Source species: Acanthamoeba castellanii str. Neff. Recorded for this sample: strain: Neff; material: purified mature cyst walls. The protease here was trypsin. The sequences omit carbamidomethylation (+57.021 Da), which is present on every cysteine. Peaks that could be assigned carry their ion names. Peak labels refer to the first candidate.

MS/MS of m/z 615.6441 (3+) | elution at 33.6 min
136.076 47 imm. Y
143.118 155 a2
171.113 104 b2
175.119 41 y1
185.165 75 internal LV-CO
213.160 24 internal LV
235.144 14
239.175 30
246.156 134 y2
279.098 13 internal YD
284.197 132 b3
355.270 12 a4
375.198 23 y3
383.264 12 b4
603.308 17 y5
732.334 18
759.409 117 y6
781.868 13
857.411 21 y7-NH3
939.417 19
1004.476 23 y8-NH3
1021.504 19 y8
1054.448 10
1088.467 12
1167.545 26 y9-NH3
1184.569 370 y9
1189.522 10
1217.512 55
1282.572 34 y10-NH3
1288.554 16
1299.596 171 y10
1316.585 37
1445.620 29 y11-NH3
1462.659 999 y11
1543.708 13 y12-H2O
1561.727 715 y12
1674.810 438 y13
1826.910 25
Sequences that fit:
#1 GLLVYDYFDRVEEAR - 99%
Modifications: none
Molecular formula: C84H125N21O26
Bond coverage: 11 of 14
Protein: Oxidoreductase, zincbinding dehydrogenase superfamily protein (ACA1_315630, L8GYF9)
Residues whose order the peaks leave open: G1-L2, F8-D9, V11-E12